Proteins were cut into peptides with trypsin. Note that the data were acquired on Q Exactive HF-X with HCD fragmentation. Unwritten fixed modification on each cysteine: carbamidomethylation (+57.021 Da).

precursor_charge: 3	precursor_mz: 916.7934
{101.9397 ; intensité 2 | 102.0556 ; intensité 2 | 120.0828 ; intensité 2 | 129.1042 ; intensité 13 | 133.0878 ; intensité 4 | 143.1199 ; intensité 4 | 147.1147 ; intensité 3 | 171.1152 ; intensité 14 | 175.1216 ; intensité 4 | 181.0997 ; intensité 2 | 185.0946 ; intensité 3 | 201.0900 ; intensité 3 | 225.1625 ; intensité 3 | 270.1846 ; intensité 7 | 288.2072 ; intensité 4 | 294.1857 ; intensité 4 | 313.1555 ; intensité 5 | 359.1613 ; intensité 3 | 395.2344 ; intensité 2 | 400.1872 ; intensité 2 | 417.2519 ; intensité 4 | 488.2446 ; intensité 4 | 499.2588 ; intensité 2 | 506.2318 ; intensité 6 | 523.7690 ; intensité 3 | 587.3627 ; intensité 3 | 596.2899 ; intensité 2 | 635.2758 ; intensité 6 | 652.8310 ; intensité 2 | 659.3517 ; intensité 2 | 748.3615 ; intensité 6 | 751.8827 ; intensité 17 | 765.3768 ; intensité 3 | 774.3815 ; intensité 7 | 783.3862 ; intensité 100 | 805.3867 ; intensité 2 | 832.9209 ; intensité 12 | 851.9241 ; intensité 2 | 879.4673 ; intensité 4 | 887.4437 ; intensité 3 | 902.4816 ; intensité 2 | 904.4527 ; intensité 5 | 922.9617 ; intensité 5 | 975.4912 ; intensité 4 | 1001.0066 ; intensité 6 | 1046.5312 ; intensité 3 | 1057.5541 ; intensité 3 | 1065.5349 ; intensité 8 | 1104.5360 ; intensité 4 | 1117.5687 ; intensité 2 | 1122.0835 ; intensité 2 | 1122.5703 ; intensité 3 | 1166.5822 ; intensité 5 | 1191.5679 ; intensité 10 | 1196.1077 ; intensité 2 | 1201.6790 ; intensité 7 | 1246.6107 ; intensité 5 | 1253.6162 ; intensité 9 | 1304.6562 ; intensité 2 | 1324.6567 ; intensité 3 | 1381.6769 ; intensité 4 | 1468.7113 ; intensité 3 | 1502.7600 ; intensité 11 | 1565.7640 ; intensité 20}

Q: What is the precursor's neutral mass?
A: It is 2747.358 Da, since (m/z − 1.00728) × 3 gives that value.

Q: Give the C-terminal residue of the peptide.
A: Lysine, symbol K.

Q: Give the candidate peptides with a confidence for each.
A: DDKFELGVAAAEPTISSDDKTYTFK
Posterior probability: 0.99

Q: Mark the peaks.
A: [(102.0556, "E immonium"), (120.0828, "F immonium"), (129.1042, "y1-H2O"), (147.1147, "y1"), (270.1846, "int(LGV)"), (294.1857, "y2"), (359.1613, "b3"), (395.2344, "y3"), (488.2446, "b9++"), (506.2318, "b4"), (523.7690, "b10++"), (596.2899, "y10++"), (635.2758, "b5"), (652.8310, "y11++"), (659.3517, "y5"), (748.3615, "b6"), (751.8827, "y13++"), (805.3867, "b7"), (851.9241, "y15++"), (887.4437, "y16++"), (902.4816, "y7"), (904.4527, "b8"), (922.9617, "y17++"), (975.4912, "b9"), (1001.0066, "y19++"), (1046.5312, "b10"), (1057.5541, "y20++"), (1104.5360, "y9"), (1117.5687, "b11"), (1122.0835, "y21++"), (1191.5679, "y10"), (1246.6107, "b12"), (1304.6562, "y11"), (1502.7600, "y13")]

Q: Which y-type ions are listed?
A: y1, y2, y3, y5, y7, y9, y10, y11, y13, y15, y16, y17, y19, y20 and y21.

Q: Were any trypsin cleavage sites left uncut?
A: 2, after K3 and K20.

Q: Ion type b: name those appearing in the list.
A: b3, b4, b5, b6, b7, b8, b9, b10, b11 and b12.